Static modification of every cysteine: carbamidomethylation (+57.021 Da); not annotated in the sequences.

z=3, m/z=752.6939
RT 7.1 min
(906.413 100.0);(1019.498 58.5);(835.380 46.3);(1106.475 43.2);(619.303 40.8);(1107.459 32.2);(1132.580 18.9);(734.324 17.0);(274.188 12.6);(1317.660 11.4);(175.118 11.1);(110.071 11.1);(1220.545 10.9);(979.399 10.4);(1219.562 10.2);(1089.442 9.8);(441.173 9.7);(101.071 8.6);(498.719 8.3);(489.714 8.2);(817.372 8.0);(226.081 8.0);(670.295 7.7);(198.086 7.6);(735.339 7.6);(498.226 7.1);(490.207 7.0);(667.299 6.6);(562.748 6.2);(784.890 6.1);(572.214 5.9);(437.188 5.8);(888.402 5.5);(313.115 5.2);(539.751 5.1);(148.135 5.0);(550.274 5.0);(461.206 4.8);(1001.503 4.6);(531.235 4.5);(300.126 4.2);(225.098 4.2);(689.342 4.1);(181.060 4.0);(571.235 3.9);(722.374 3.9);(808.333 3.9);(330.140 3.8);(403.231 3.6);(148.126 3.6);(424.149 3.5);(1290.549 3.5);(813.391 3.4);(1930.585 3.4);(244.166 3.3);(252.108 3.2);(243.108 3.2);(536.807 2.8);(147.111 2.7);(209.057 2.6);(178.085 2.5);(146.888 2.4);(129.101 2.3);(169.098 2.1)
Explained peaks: 175.118 y1 +R, 274.188 y2 +V, 403.231 y3 +E, 619.303 y5 +SE, 734.324 y6 +D, 835.380 y7 +T, 906.413 y8 +A, 1019.498 y9 +I, 1132.580 y10 +I, 1317.660 y12 +GQ, 784.890 y14++ +HN, 243.108 b2 +QN, 330.140 b3 +S, 498.719 b9++, 562.748 b10++ +Q, 817.372 y7-H2O, 888.402 y8-H2O, 225.098 b2-H2O, 226.081 b2-NH3, 313.115 b3-NH3, 441.173 b4-NH3, 571.235 b5-H2O, 572.214 b5-NH3, 670.295 b6-H2O, 808.333 b7-NH3, 461.206 b8-H2O++, 979.399 b9-NH3, 489.714 b9-H2O++, 490.207 b9-NH3++, 1106.475 b10-H2O, 1107.459 b10-NH3, 1219.562 b11-H2O, 1220.545 b11-NH3, 101.071 a1, 252.108 int(HN), 437.188 int(HNGQ), 110.071 immonium H
Likeliest peptide: QNSQMVHNGQIIATDSEEVR
Est. probability: 99%
Elemental formula: C91H150N30O35S; Calculated mass: 2255.0601 Da; Error: -0.1 ppm; Measured neutral mass: 2255.060 Da; Stretches of unproven order: Q1-N2, Q4-V6, H7-N8, S16-E17

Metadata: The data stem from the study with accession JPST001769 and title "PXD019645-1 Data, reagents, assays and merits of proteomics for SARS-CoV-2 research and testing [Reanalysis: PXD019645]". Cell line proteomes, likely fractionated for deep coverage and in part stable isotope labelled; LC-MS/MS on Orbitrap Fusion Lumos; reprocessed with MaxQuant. The peptides come from proteins digested with trypsin. Data were collected on Orbitrap Fusion Lumos.